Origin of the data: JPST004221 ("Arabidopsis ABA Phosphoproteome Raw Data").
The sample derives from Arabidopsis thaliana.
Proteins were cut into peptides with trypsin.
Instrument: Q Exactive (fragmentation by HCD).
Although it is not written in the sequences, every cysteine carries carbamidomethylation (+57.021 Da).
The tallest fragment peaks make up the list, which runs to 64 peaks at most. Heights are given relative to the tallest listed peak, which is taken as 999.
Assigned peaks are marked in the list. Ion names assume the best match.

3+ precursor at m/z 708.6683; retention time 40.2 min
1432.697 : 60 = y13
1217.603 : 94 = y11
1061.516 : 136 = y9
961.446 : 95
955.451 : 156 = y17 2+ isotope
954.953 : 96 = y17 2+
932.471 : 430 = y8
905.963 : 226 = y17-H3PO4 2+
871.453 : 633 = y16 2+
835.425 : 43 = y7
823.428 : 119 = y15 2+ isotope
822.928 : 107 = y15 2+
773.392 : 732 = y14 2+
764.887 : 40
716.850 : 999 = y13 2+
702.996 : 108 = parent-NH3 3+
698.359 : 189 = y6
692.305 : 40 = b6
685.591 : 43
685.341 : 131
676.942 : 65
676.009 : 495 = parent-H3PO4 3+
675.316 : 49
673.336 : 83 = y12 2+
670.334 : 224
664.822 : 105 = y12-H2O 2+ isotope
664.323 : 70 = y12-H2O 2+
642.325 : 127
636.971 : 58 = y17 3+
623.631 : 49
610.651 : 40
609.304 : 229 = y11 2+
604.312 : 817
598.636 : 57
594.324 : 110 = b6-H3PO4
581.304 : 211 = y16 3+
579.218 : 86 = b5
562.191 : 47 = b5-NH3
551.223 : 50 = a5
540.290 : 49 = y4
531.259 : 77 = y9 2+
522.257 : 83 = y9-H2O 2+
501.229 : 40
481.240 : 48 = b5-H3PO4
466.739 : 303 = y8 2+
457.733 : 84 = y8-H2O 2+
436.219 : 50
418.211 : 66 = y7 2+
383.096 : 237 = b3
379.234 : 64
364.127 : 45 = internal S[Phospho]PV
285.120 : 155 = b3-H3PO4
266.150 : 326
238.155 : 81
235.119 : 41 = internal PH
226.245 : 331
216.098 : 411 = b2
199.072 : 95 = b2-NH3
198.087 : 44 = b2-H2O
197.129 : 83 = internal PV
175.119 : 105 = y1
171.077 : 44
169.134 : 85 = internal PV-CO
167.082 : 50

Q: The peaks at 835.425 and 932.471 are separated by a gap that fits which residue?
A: gap=97.046; residue=proline (P); residue mass=97.053

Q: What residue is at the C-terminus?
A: It is arginine (R).

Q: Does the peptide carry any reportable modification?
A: Yes. Reportable: phosphorylation on S3.

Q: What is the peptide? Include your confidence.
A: TNS[Phospho]PVISQGVEPHGTHVER
Chance of being right: 0.99